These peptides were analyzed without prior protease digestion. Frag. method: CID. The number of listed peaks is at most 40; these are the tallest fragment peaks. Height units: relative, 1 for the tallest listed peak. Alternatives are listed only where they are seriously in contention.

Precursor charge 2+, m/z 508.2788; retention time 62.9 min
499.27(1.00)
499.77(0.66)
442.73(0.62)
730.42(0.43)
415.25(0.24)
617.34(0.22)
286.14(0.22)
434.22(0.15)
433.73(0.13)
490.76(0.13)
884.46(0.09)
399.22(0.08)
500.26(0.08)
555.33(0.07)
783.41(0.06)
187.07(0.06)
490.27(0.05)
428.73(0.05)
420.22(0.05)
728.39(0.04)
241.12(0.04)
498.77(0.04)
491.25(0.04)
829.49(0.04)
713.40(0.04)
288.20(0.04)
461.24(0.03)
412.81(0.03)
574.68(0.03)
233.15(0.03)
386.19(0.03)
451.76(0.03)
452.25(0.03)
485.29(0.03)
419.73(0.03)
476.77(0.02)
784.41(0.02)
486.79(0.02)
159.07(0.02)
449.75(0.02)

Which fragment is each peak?
y2 +TL: 233.15
y4 +NN: 461.24
y5 +R: 617.34
y6 +I: 730.42
y7 +V: 829.49
y7^2: 415.25
b2 +DA: 187.07
b3 +V: 286.14
b4 +I: 399.22
b5 +R: 555.33
b7 +NN: 783.41
b8 +T: 884.46
b8^2: 442.73
y6-NH3: 713.40
b8-H2O^2: 433.73
b8-NH3^2: 434.22
precursor-H2O^2: 499.27
precursor-NH3^2: 499.77

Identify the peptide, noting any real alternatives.
DAVIRNNTL
How sure: 99%